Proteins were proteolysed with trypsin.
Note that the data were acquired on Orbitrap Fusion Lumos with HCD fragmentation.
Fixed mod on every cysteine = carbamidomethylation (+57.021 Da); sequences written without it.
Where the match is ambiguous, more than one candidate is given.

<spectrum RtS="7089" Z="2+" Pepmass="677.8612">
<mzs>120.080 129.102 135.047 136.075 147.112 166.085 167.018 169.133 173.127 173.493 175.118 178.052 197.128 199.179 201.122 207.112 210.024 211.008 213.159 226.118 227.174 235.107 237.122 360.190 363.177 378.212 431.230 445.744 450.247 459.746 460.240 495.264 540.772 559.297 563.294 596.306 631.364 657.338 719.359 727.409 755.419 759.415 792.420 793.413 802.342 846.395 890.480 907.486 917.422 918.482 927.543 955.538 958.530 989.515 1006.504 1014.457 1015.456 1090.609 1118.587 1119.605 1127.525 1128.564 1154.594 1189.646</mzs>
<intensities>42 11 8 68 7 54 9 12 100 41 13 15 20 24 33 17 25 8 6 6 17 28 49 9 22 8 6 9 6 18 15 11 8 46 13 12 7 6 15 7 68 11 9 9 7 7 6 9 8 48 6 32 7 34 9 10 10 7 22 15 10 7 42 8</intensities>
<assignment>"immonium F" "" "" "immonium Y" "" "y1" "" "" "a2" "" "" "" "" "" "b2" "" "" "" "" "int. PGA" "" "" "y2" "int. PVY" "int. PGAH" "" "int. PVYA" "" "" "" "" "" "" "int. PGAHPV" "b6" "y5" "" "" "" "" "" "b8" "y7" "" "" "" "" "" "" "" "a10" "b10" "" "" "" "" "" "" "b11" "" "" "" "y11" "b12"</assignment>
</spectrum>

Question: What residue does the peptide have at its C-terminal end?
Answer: Phenylalanine, symbol F.

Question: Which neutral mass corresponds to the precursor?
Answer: A neutral mass of 1353.708 Da follows from (m/z − 1.00728) × 2.

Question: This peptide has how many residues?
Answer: It has 13 residues.

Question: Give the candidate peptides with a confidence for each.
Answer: TVPGAHPVPVYAF
Estimated confidence: confident

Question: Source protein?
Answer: Protein PML (Pml, Q60953), residues 455 to 467.